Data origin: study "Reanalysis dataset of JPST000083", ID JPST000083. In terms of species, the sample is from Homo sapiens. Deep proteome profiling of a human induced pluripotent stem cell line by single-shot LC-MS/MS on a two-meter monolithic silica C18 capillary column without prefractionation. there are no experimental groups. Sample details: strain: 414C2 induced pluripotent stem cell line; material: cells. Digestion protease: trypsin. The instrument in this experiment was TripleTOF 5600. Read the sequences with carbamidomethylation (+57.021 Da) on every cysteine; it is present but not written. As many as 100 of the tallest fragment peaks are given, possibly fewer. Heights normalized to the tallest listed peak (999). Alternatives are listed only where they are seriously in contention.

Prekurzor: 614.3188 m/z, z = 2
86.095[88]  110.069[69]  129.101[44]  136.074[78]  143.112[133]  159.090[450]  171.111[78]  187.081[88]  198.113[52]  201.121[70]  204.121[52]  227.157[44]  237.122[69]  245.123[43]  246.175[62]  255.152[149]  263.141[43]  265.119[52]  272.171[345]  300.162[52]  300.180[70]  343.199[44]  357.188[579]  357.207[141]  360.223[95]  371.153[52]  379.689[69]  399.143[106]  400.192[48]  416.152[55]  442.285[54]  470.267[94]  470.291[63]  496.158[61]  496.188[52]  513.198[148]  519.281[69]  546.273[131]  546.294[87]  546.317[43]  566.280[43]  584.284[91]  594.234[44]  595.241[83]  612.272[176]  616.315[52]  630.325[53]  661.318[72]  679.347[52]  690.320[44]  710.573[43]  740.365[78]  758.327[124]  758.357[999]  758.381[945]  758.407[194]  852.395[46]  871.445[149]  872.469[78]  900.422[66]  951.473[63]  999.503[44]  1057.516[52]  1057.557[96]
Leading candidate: GIWIPDGENVK - near certain
Modifications: none | Elemental formula: C56H86N14O17 | Calculated monoisotopic mass: 1226.6295 Da | Error: -5.3 ppm | Share of listed intensity explained: 39% | From protein: Receptor tyrosine-protein kinase erbB-2 (ERBB2, P04626) | Protein positions: 737-747 | Neutral mass: 1226.623 Da
Assignments: 86.095 Imm-L/I, 129.101 y1-H2O, 159.090 Imm-W, 171.111 b2, 246.175 y2, 343.199 y3-NH3, 357.188 b3, 360.223 y3, 379.689 y7^2, 470.267 b4, 546.294 y5, 661.318 y6, 740.365 y7-H2O, 758.357 y7, 871.445 y8, 1057.516 y9